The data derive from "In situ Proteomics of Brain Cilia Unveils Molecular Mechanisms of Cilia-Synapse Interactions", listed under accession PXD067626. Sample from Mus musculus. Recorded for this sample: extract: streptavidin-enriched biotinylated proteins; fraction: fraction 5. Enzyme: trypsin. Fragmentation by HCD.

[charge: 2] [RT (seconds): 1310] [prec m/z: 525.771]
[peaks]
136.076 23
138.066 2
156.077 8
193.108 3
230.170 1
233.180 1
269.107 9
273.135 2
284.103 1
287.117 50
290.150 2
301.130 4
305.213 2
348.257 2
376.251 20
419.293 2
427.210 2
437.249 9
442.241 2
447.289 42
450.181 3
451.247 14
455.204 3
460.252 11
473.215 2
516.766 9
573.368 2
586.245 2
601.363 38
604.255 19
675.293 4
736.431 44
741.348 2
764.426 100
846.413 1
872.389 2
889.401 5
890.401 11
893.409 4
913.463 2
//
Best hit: [+304.2071]-AAPGYHM (confidence 95%)
Modified residues: a TMTpro tag on the N-terminus
Molecular formula: C41[13C]7H72N10[15N]2O12S
Bonds covered: 5 of 6
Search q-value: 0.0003
Cleavage: one end was not made by the enzyme
What each peak is: Imm-Y (136.08), y_2-18 (269.11), int YH-28 (273.14), y_2 (287.12), int YH (301.13), intact tag (305.21), a_1 (348.26), b_1 (376.25), a_2 (419.29), b_6-18^2 (442.24), b_2 (447.29), y_3 (450.18), b_6^2 (451.25), int PGYH (455.20), precursor-18^2 (516.77), a_4 (573.37), b_4 (601.36), y_5 (604.26), y_6 (675.29), a_5 (736.43), b_5 (764.43)